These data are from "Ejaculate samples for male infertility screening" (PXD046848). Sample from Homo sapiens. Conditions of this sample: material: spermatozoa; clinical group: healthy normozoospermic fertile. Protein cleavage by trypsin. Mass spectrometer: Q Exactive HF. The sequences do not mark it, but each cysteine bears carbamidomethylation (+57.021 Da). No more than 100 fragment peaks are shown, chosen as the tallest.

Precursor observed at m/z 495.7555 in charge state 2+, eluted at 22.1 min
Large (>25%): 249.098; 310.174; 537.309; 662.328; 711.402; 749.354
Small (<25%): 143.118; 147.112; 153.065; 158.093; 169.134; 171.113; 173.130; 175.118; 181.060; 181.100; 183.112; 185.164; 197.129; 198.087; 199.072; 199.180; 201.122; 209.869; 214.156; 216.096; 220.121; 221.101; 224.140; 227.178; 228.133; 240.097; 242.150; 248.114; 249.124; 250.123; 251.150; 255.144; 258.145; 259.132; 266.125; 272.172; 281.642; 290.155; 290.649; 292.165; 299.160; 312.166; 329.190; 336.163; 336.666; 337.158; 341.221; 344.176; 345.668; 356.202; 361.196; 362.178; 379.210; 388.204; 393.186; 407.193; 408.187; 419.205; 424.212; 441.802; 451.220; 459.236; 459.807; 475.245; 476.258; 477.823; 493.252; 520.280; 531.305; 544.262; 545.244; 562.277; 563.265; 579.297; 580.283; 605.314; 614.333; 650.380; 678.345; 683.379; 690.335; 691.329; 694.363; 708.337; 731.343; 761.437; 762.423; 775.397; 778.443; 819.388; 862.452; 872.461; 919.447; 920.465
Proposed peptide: AGLSGEFGPR (firm)
Mods: none; Molecular formula: C43H67N13O14; Monoisotopic mass: 989.4930 Da; Precursor mass error: +3.4 ppm; Share of listed intensity explained: 23%; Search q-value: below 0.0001; Source protein: Actin-related protein T2 (ACTRT2, Q8TDY3); Protein's organism: Homo sapiens; Order taken from the database: none
Fragment matches: {"y1-NH3": 158.093, "y1": 175.118, "a3": 214.156, "b3-H2O": 224.140, "b3": 242.150, "y2-NH3": 255.144, "internal-GLS": 258.145, "y2": 272.172, "y3-NH3": 312.166, "y3": 329.190, "y4-NH3": 459.236, "y4": 476.258, "y5": 605.314, "y6": 662.328, "y7-H2O": 731.343, "y7": 749.354, "y8": 862.452, "y9": 919.447}
Looks chimeric with: QHLGGSQQLLNYK [z=3] - y1 147.112, b2 266.125, y2 310.174, b3 379.210, b5 493.252, b6 580.283, b7 708.337, y6 778.443